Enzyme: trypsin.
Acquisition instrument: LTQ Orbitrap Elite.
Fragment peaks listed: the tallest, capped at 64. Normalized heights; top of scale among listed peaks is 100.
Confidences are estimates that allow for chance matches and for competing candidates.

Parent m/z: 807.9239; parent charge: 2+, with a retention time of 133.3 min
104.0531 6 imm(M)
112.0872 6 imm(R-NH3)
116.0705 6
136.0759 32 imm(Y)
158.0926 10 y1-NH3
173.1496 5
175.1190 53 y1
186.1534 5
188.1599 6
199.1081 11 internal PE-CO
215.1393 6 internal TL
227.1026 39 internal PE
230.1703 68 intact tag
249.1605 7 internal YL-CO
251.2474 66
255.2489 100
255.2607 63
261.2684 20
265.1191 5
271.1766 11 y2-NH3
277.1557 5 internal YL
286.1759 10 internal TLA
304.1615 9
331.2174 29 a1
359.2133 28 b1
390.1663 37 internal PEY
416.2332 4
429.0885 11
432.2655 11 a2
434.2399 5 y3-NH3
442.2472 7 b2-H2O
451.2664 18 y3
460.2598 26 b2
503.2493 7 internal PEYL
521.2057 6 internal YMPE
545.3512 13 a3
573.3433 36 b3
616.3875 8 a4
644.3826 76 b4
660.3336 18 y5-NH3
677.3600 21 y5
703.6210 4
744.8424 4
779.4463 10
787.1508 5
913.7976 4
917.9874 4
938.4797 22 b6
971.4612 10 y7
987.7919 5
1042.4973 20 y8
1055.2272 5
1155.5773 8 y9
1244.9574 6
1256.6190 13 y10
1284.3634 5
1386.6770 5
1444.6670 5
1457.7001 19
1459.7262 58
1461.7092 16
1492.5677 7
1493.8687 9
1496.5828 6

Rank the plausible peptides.
1. [TMT6plex]-ETLAYMPEYLR (99%)

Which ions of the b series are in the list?
b1, b2, b3, b4 and b6.